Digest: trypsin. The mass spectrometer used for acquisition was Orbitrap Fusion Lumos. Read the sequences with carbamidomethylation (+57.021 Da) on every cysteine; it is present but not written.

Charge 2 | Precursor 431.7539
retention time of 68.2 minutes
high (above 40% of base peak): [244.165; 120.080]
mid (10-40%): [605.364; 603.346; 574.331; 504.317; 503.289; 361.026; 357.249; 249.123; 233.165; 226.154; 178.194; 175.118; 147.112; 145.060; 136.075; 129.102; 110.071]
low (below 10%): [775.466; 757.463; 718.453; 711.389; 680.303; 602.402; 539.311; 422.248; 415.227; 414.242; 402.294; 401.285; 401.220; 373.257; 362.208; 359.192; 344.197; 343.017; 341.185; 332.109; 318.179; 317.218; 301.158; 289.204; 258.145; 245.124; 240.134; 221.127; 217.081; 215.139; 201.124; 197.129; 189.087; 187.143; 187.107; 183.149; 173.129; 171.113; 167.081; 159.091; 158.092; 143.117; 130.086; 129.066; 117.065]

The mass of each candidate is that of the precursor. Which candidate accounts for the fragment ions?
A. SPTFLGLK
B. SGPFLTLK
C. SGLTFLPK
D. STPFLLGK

Select C (SGLTFLPK). Totals of matched b and y ions: 3 for A, 4 for B, 10 for C and 4 for D.

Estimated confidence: 99%
Fragment matches:
a2	117.065
F immonium	120.080
y1-H2O	129.102
y1-NH3	130.086
internal GL-CO	143.117
b2	145.060
y1	147.112
internal GL	171.113
internal LT-CO	187.143
internal LT-H2O	197.129
internal LT	215.139
internal TF-CO	221.127
y2-H2O	226.154
b3-H2O	240.134
y2	244.165
internal TF	249.123
b3	258.145
b4-H2O	341.185
internal LTF-H2O	344.197
y3	357.249
b4	359.192
internal LTF	362.208
y4	504.317
y5	605.364
y6	718.453
y7-H2O	757.463
y7	775.466